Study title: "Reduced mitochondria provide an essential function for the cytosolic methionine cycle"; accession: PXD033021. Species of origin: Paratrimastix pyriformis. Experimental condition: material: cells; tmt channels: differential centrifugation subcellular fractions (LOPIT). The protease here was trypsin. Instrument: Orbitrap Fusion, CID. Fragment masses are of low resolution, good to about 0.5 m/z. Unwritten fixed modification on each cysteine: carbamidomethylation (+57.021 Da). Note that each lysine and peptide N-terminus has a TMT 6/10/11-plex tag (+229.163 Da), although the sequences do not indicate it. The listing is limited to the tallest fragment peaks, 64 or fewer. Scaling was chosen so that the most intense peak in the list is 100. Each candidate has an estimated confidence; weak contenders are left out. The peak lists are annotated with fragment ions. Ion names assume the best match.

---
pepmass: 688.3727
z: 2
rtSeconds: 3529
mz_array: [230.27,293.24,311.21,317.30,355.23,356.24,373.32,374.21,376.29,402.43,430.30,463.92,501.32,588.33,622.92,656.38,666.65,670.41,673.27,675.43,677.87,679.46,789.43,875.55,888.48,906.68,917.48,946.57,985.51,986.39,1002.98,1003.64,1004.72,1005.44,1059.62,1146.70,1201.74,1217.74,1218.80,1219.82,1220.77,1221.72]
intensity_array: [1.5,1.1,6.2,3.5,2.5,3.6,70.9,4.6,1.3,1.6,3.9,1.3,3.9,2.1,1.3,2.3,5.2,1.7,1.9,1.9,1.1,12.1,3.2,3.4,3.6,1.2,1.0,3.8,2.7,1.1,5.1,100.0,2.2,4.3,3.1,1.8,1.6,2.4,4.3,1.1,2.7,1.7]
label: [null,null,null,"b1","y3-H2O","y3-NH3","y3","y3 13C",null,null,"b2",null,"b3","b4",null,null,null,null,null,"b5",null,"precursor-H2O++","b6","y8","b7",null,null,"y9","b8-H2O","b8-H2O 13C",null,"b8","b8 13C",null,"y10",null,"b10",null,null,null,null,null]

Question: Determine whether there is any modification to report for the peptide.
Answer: Nope.

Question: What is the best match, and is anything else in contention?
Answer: SIASSNVDPTR [secure, 99%]

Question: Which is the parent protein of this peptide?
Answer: Outer membrane protein (PAPYR_5865, A0ABQ8UGU1), residues 2935 to 2945.

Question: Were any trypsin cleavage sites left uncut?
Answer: No, none.